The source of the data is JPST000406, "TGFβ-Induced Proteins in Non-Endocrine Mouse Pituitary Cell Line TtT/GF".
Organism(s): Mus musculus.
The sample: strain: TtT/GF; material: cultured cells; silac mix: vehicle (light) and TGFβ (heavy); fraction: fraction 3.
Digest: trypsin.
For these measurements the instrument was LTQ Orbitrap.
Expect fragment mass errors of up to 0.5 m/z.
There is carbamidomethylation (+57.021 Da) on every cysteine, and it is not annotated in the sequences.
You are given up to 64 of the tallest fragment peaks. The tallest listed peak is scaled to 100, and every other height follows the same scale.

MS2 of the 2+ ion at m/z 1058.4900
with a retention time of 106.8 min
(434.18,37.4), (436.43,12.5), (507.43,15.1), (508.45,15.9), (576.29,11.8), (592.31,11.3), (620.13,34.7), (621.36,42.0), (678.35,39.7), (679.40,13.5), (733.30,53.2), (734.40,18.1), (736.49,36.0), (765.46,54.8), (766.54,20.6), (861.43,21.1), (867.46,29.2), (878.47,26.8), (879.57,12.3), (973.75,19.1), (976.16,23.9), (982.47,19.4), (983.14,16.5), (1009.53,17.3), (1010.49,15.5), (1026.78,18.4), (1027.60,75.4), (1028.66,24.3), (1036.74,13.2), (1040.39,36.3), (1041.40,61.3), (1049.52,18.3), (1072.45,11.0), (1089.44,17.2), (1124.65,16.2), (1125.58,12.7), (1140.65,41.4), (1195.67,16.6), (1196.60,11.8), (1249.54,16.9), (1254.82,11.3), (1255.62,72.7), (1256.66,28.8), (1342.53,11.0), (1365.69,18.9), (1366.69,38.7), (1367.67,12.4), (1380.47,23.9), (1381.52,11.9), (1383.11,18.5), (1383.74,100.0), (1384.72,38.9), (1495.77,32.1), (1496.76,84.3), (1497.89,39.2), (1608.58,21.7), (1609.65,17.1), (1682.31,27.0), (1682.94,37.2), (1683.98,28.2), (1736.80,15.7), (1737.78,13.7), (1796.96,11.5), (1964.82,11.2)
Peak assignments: y4 = 508.45; y5 +L = 621.36; y6 +D = 736.49; y7 +M = 867.46; y8 +C = 1027.60; y9 +L = 1140.65; y10 +D = 1255.62; y11 +Q = 1383.74; y12 +I = 1496.76; y13 +W = 1682.94; b3 +CCL = 434.18; b4 +W = 620.13; b5 +I = 733.30; b6 +Q = 861.43; b8 +DL = 1089.44; b9 +C = 1249.54; b10 +M = 1380.47; b11 +D = 1495.77; b12 +L = 1608.58; b13 +Q = 1736.80; y8-H2O = 1009.53; y11-H2O = 1365.69; y11-NH3 = 1366.69; b8-NH3 = 1072.45; a4 = 592.31; precursor-H2O++ = 1049.52; b5 iso1 = 734.40; y8 iso1 = 1028.66; y10 iso1 = 1256.66; y11-NH3 iso1 = 1367.67; b10 iso1 = 1381.52; y11 iso1 = 1384.72; y12 iso1 = 1497.89; b12 iso1 = 1609.65; y13 iso1 = 1683.98; b13 iso1 = 1737.78
Call: CCLWIQDLCMDLQNLK[Label:13C(6)] (0.99)
Mods: a heavy SILAC label on K16
Molecular formula: C83[13C]6H144N24O27S4
Cleavages seen: 11 of 15
Protein: Adenylosuccinate lyase (Adsl, P54822)
Protein's organism: Mus musculus
Residues whose order the peaks leave open: C1-L3, N14-K16